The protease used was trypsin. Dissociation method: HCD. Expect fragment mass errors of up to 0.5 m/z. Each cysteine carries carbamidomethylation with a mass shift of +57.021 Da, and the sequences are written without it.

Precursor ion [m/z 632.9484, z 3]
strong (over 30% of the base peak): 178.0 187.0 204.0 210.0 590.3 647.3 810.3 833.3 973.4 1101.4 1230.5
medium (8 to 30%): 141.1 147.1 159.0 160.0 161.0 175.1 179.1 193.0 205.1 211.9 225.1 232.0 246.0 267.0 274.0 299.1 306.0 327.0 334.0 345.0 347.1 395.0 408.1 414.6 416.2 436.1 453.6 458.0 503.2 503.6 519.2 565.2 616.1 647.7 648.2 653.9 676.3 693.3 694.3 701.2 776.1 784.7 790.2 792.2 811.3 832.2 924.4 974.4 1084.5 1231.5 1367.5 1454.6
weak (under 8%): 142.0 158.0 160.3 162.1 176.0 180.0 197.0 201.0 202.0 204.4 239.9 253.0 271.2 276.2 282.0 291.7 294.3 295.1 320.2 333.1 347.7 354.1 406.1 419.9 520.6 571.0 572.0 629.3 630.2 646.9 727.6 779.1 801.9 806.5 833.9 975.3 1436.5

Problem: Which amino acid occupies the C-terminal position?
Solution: Arginine [R].

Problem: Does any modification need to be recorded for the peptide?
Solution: No.

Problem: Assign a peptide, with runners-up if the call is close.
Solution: {"CAPNSHEQYYGSSGALR": "firm, 99%"}

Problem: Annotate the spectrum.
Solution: 204.0 a_2, 647.3 y_7, 973.4 y_9, 1230.5 y_11, 810.3 y_8, 833.3 y_15++, 1101.4 y_10, 590.3 y_6, 416.2 y_4, 175.1 y_1, 232.0 b_2, 1084.5 y_10-NH3, 811.3 y_8 M+1, 1454.6 y_13, 924.4 b_8, 1367.5 y_12, 503.2 y_5, 1231.5 y_11 M+1, 974.4 y_9 M+1, 784.7 y_14++, 453.6 b_8-H2O++, 629.3 y_7-H2O, 158.0 y_1-NH3, 271.2 y_2-NH3